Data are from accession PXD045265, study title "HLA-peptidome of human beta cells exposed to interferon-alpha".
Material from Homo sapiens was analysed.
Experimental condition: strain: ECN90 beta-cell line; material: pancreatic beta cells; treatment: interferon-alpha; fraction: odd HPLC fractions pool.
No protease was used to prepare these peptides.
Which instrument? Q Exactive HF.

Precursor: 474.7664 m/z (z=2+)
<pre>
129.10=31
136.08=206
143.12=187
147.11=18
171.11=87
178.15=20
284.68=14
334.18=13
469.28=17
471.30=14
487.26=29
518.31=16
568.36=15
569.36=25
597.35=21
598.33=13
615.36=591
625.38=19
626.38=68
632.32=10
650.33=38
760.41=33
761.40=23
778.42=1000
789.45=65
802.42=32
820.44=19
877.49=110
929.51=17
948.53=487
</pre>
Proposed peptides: {"AVYPRAGSK": 0.99}
Mods: none
Formula: C42H69N13O12
Precursor mass error: -0.7 ppm
Share of listed intensity explained: 89%
Cleavages seen: 5 of 8
Order not fixed by the main ion series: R5-S8
Assigned peaks:
<pre>
129.10=31 [y1-H2O]
136.08=206 [imm. Y]
143.12=187 [a2]
147.11=18 [y1]
171.11=87 [b2]
178.15=20 [none]
284.68=14 [none]
334.18=13 [b3]
469.28=17 [none]
471.30=14 [none]
487.26=29 [none]
518.31=16 [y5]
568.36=15 [none]
569.36=25 [none]
597.35=21 [y6-H2O]
598.33=13 [y6-NH3]
615.36=591 [y6]
625.38=19 [none]
626.38=68 [none]
632.32=10 [none]
650.33=38 [none]
760.41=33 [y7-H2O]
761.40=23 [y7-NH3]
778.42=1000 [y7]
789.45=65 [none]
802.42=32 [b8]
820.44=19 [none]
877.49=110 [y8]
929.51=17 [none]
948.53=487 [precursor]
</pre>